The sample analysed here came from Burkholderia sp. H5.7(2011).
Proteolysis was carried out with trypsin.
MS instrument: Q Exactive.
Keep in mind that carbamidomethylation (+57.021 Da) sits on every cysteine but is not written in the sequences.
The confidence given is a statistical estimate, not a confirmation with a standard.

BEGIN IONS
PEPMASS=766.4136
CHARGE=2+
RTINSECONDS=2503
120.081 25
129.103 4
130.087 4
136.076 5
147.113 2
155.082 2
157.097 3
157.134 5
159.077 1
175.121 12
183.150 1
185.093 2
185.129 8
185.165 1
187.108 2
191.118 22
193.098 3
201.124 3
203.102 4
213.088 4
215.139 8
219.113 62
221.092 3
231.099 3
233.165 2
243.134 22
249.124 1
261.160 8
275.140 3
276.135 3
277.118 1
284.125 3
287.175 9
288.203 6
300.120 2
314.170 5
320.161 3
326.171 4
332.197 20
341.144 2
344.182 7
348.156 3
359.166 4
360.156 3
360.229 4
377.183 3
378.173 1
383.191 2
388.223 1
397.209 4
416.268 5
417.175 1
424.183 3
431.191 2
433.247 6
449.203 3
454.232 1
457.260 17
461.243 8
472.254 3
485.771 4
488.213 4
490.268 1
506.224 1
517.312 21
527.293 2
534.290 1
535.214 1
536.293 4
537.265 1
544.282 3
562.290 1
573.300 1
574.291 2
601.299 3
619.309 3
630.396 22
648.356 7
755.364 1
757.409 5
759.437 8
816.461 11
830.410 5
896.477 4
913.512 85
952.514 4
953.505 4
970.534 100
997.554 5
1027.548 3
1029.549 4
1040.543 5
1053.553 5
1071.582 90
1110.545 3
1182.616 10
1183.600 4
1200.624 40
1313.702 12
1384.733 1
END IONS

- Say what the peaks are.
  y1 +R 175.121, y2 +I 288.203, y3 +Q 416.268, y4 +T 517.312, y5 +I 630.396, y6 +E 759.437, y7 +G 816.461, y8 +P 913.512, y8^2 457.260, y9 +G 970.534, y9^2 485.771, y10 +T 1071.582, y10^2 536.293, y11 +E 1200.624, y12 +L 1313.702, y13 +A 1384.733, b2 +FA 219.113, b3 +L 332.197, b4 +E 461.243, b5 +T 562.290, b6 +G 619.309, y8-NH3 896.477, y9-H2O 952.514, y9-NH3 953.505, y10-H2O^2 527.293, y11-H2O 1182.616, y11-NH3 1183.600, y12-H2O^2 648.356, b5-H2O 544.282, b6-H2O 601.299, a2 191.118, a4 433.247, a5 534.290, parent-H2O^2 757.409, int(GP) 155.082, int(AL-CO) 157.134, int(TG) 159.077, int(AL) 185.129, int(ET-CO) 203.102, int(ET-H2O) 213.088, int(IT) 215.139, int(ET) 231.099, int(LE) 243.134, int(PGE) 284.125, int(ALE) 314.170, int(LET-H2O) 326.171, int(GPGE) 341.144, int(LET) 344.182, int(PGEI) 397.209, imm F 120.081

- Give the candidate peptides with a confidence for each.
  FALETGPGEITQIR
Reliability: 0.99
Not ruled out: n/a